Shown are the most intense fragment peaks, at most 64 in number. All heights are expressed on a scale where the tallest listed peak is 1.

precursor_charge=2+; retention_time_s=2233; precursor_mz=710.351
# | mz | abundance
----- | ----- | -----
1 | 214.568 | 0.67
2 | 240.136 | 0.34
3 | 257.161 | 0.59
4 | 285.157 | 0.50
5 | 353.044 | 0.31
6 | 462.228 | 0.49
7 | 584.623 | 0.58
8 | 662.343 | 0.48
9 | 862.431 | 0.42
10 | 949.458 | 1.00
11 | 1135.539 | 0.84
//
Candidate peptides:
* GNIWSAEK(lac)GGNSK	40%
Marked peaks: 257.16: a(3), 285.16: b(3), 462.23: y(5), 662.34: y(6), 862.43: y(8), 949.46: y(9), 1135.54: y(10)

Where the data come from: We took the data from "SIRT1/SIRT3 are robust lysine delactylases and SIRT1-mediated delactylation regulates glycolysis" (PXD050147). Material from Homo sapiens was analysed. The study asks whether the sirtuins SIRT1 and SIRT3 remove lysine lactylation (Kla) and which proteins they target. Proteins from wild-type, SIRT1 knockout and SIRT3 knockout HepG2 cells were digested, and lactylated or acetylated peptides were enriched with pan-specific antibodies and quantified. The sample: strain: HepG2; material: cells; health: hepatoblastoma; genotype: SIRT1 knockout; extract: lysine lactylation peptide enrichment (pan anti-Kla). Digestion of the proteins employed trypsin. MS2 spectra: HCD, acquired on Q Exactive HF.